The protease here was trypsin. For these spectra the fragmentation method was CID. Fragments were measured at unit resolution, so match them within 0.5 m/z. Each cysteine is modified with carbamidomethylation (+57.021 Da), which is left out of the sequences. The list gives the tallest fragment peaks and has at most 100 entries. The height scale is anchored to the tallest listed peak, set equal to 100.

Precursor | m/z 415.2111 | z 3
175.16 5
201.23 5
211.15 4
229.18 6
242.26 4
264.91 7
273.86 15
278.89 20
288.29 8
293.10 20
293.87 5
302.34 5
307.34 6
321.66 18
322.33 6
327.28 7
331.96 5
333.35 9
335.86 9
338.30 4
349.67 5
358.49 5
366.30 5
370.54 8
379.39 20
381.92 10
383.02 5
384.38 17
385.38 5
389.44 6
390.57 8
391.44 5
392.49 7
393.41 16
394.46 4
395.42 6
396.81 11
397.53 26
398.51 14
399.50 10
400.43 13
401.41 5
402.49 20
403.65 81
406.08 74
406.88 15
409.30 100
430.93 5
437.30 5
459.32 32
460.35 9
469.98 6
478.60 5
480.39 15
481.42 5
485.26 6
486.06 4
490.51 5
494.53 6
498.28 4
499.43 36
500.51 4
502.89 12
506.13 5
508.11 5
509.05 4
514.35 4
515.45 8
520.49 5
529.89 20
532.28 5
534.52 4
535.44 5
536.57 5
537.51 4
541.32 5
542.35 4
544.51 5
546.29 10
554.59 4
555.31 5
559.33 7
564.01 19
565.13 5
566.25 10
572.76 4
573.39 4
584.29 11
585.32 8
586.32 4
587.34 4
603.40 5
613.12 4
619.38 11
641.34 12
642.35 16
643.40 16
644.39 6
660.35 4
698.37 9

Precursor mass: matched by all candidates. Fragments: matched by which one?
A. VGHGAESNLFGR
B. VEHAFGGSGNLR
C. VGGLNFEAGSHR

It is B, VEHAFGGSGNLR. The matched b and y ions number 7 for A, 23 for B and 9 for C.

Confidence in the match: high, 99%
Assigned peaks: y1 at 175.16, b2 at 229.18, y5^2 at 273.86, y2 at 288.29, b3 at 366.30, b8-H2O^2 or y3-H2O at 384.38, b8^2 at 393.41, y3 at 402.49, precursor-H2O^3 at 409.30, b4 at 437.30, y4 at 459.32, y4 M+1 at 460.35, y10-H2O^2 at 499.43, y5 at 546.29, b5-H2O at 566.25, b5 at 584.29, y6 at 603.40, b6 at 641.34, y7 at 660.35, b7 at 698.37